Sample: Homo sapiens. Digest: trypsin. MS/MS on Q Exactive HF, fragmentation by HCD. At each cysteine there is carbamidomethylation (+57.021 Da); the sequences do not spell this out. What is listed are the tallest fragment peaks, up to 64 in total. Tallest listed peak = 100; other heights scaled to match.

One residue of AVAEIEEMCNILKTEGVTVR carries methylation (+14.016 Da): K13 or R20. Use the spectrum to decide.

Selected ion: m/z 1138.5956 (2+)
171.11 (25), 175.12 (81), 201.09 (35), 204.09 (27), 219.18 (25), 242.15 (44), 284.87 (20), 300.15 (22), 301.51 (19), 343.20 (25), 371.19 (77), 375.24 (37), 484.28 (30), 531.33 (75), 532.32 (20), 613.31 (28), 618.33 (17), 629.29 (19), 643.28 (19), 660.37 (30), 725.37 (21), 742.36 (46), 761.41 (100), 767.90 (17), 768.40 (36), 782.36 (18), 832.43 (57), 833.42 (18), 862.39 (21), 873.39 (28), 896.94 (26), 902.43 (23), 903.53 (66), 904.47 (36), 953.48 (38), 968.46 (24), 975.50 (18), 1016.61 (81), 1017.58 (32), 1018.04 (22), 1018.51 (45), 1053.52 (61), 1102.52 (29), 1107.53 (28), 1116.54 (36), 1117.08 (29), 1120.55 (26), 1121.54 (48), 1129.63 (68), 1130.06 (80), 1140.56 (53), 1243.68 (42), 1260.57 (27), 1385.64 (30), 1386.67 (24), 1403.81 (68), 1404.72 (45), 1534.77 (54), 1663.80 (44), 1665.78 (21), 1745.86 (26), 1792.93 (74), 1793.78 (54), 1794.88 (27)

K13 carries the modification: AVAEIEEMCNILK(+14.02)TEGVTVR. The ion evidence from y1 at 175.12, y5 at 531.33 and y7 at 761.41 matches a modified K13 and not a modification on R20.

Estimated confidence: 90%
Peak labels:
ion	m/z
b2	171.11
y1	175.12
internal AE	201.09
b3	242.15
internal VAE	300.15
a4	343.20
b4	371.19
y3	375.24
b5	484.28
y5	531.33
b6	613.31
y6	660.37
b7	742.36
y7	761.41
y13^2	767.90
y14^2	832.43
b8	873.39
y15^2	896.94
y8	903.53
y16^2	953.48
y9	1016.61
y18^2	1053.52
precursor-NH3^2	1130.06
b11	1260.57
b15	1745.86
y15	1792.93